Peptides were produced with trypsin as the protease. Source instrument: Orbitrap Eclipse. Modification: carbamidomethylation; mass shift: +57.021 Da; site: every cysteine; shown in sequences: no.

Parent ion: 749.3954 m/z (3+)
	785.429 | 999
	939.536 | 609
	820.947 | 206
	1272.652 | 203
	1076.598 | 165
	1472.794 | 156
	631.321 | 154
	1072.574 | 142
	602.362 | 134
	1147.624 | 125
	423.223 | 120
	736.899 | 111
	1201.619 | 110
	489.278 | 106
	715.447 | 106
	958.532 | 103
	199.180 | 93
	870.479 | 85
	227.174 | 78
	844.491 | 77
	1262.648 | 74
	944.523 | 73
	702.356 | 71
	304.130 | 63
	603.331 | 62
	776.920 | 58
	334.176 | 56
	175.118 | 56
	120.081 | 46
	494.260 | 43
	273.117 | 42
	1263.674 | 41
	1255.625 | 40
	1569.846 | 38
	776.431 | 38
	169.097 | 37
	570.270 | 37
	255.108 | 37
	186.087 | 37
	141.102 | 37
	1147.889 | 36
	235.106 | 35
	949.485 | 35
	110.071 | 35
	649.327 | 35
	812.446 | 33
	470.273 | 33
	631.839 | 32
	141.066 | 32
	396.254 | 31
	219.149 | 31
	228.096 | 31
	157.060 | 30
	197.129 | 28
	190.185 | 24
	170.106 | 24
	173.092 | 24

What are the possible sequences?
1) GGASSFVAPPLDAHPVLQQQAR [99%]

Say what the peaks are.
785.429  y14^2
939.536  y8
820.947  y15^2
1076.598  y9
1472.794  y13
631.321  int PPLDAH
1147.624  y10
423.223  int PPLD
736.899  y13^2
870.479  y16^2
1262.648  y11
776.920  y14-NH3^2
334.176  int SFV
175.118  y1
120.081  imm(F)
494.260  int PPLDA
273.117  b4
1569.846  y14
776.431  y14-H2O^2
169.097  int AP
255.108  b4-H2O
186.087  b3
141.102  int AP-CO
235.106  int SF
110.071  imm(H)
470.273  y8^2
631.839  y11^2
197.129  int PV

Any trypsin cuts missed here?
None were missed.

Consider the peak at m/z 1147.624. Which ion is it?
At m/z 1147.624 the ion is y10, which denotes the last 10 residues (AHPVLQQQAR), charge 1+.

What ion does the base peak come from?
The peak at m/z 785.429 is y14^2: the last 14 residues (PPLDAHPVLQQQAR), charge 2+.